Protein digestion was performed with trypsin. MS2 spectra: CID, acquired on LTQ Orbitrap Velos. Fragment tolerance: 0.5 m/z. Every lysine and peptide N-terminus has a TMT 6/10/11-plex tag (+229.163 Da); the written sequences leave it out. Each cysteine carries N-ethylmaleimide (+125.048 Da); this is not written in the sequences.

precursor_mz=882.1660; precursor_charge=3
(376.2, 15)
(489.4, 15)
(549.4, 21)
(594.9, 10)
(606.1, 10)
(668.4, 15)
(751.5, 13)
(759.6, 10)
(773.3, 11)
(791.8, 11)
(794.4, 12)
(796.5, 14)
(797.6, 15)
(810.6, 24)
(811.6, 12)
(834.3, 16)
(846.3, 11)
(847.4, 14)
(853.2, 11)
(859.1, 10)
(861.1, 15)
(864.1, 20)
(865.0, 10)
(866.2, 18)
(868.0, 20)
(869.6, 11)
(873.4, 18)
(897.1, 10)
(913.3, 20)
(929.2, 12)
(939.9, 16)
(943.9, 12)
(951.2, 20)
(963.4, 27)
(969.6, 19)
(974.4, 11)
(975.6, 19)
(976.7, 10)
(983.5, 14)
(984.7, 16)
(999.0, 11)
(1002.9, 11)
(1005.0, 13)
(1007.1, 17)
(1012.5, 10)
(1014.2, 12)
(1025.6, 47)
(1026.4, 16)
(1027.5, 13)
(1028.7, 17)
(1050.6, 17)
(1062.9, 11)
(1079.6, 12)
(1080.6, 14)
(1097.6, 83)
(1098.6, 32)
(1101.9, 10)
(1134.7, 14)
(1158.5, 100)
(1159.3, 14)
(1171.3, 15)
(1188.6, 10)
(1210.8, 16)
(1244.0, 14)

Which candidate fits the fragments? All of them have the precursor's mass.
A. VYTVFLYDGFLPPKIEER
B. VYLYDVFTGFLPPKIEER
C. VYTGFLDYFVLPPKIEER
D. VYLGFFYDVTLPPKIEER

Chosen: C (VYTGFLDYFVLPPKIEER).

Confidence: 0.99
Labelled peaks:
1158.5 y17(2+)
1097.6 y7
1025.6 b7
1098.6 y7 13C
810.6 y11(2+)
868.0 y12(2+)
1026.4 b7 13C
1210.8 y8
797.6 b5
1171.3 b16(2+)
668.4 b9(2+)
1080.6 y7-17
983.5 y6-17
1188.6 b8